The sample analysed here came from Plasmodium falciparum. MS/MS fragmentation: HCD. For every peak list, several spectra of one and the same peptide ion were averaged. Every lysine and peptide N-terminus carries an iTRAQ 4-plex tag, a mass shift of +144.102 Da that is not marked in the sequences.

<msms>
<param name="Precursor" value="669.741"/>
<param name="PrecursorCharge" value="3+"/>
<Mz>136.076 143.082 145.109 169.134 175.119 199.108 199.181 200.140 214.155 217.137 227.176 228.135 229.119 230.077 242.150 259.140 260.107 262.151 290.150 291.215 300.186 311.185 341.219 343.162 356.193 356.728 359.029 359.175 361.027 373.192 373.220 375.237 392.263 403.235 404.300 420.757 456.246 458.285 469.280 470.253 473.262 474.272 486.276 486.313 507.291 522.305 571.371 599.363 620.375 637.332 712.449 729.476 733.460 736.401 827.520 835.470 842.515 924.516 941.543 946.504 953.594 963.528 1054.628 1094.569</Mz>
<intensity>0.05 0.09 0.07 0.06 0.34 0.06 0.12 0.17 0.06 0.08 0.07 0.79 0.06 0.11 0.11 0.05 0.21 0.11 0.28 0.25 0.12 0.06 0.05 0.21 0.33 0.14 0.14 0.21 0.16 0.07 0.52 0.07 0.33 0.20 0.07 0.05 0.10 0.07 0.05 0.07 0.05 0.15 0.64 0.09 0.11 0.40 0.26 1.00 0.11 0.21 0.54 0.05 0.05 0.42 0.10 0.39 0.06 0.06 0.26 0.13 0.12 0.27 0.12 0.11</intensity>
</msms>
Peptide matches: {"LNNLIQIIDNIIIPTR": "high, 98%"}
Modified residues: only the fixed ones; Elemental formula: C88[13C]3H159N24[15N]O25; Calculated mass: 2006.2010 Da; Matched intensity: 40%; Cleavages seen: 7 of 15; Protein match: Elongation factor Tu, apicoplast (tufA, Q25820); Residues: 200-215
Peak annotations: 175.119 -> y_1; 373.220 -> y_3; 941.543 -> y_8; 1054.628 -> y_9; 486.276 -> b_3; 599.363 -> b_4; 712.449 -> b_5; 953.594 -> b_7; 259.140 -> y_2-NH3; 356.193 -> y_3-NH3; 469.280 -> y_4-NH3; 924.516 -> y_8-NH3; 458.285 -> a_3; 571.371 -> a_4; 341.219 -> NLI internal; 343.162 -> IDN internal; 456.246 -> IIDN internal; 145.109 -> whole tag